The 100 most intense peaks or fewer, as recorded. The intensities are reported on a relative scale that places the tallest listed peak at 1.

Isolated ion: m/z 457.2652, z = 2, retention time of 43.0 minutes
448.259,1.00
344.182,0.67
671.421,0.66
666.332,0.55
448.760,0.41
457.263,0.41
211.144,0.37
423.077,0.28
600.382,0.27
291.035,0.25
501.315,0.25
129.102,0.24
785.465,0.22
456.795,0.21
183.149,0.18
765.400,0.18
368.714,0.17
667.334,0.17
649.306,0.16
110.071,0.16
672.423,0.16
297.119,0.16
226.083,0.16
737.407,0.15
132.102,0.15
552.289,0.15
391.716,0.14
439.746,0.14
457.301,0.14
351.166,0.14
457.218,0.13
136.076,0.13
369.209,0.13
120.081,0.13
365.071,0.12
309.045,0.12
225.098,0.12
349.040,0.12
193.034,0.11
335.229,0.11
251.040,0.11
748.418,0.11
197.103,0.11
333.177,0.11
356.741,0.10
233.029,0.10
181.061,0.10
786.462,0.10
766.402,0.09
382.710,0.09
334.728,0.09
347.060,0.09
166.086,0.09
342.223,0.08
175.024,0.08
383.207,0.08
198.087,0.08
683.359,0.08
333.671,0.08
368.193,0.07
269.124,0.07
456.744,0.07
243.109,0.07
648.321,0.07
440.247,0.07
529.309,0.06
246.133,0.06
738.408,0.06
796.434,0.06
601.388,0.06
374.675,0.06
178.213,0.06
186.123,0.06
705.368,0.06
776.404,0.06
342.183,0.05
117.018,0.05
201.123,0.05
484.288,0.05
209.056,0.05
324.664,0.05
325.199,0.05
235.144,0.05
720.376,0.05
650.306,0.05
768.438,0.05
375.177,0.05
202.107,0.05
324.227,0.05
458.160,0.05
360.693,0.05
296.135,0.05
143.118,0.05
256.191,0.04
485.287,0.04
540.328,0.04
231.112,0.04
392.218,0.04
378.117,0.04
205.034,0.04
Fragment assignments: 132.102 y1, 501.315 y4, 600.382 y5, 671.421 y6, 785.465 y7, 243.109 b2, 683.359 b6, 342.183 b6^2, 391.716 b7^2, 484.288 y4-NH3, 768.438 y7-NH3, 225.098 b2-H2O, 226.083 b2-NH3, 296.135 b3-H2O, 297.119 b3-NH3, 552.289 b5-NH3, 666.332 b6-NH3, 333.177 b6-H2O^2, 333.671 b6-NH3^2, 765.400 b7-NH3, 382.710 b7-H2O^2, 448.259 precursor-H2O^2, 457.263 precursor^2, 392.218 b7^2 isotope, 448.760 precursor-H2O^2 isotope, 601.388 y5 isotope, 667.334 b6-NH3 isotope, 672.423 y6 isotope, 766.402 b7-NH3 isotope, 786.462 y7 isotope
Match: QNAVRNVL (very strong)
Theoretical neutral mass: 912.5141 Da
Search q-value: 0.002
Neutral mass: 912.516 Da
Residues the ladder does not order: R5-N6

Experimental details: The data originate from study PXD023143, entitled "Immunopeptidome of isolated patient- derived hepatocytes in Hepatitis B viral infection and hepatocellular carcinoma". The sample was prepared from Homo sapiens. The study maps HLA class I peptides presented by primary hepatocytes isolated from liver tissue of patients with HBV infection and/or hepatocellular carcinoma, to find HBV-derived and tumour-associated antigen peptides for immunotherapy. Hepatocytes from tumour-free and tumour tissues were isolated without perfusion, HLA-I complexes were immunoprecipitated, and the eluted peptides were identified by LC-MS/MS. The analysis was done without digesting the sample with a protease. Instrument used: Orbitrap Fusion Lumos. Fragmentation used: HCD.